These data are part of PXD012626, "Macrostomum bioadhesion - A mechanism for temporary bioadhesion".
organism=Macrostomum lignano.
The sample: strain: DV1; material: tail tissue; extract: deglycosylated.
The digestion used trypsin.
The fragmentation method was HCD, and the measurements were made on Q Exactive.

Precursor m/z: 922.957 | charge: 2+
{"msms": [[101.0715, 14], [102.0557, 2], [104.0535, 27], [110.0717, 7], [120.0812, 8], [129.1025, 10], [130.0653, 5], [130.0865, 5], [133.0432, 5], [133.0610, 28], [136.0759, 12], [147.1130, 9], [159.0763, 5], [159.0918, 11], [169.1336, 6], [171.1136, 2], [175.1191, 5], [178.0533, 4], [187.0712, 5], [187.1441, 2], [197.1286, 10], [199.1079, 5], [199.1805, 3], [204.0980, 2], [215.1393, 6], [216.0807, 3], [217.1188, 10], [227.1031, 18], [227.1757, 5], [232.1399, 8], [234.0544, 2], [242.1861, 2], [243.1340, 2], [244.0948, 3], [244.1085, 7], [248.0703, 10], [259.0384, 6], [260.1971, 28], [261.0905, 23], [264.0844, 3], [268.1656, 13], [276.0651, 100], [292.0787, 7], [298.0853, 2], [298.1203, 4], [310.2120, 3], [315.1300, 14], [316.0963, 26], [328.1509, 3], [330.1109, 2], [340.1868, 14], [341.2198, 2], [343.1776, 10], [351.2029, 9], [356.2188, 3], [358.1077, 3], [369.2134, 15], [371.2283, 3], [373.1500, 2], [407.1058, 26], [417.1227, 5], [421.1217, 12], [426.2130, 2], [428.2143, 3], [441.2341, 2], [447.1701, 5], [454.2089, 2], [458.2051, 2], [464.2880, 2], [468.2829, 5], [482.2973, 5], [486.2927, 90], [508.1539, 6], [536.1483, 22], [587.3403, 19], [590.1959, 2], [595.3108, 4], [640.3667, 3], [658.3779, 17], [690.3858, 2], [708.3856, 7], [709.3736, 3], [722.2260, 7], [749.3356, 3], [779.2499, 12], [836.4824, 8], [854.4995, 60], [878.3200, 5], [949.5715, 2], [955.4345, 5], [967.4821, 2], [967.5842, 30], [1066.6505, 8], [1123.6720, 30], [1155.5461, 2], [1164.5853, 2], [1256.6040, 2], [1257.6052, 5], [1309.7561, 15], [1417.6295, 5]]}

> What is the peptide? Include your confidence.
DC(cam)MEWGVLPVATPEIK, probability 90%

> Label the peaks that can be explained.
y1 (147.11), y2 (260.20), y4 (486.29), y5 (587.34), y6 (658.38), y8 (854.50), y9 (967.58), y10 (1066.65), y11 (1123.67), y12 (1309.76), b2 (276.07), b3 (407.11), b4 (536.15), b5 (722.23), b6 (779.25), b7 (878.32), y1-H2O (129.10), y1-NH3 (130.09), y2-H2O (242.19), y3-H2O (371.23), y4-H2O (468.28), y6-H2O (640.37), y8-H2O (836.48), y9-H2O (949.57), a2 (248.07), a4 (508.15), internal PV-CO (169.13), internal VA (171.11), internal PV (197.13), internal TP (199.11), internal EI-CO (215.14), internal PE (227.10), internal EI (243.13), internal WG (244.11), internal ME (261.09), internal C(cam)M-CO (264.08), internal PVA (268.17), internal C(cam)M (292.08), internal VLP (310.21), internal TPE (328.15), internal PEI (340.19), internal WGV (343.18), internal PVAT (369.21), internal EWG (373.15), internal C(cam)ME (421.12), internal TPEI (441.23), internal MEW (447.17), internal PVATPE (595.31), Imm-E (102.06), Imm-M (104.05), Imm-C(cam) (133.04), Imm-W (159.09)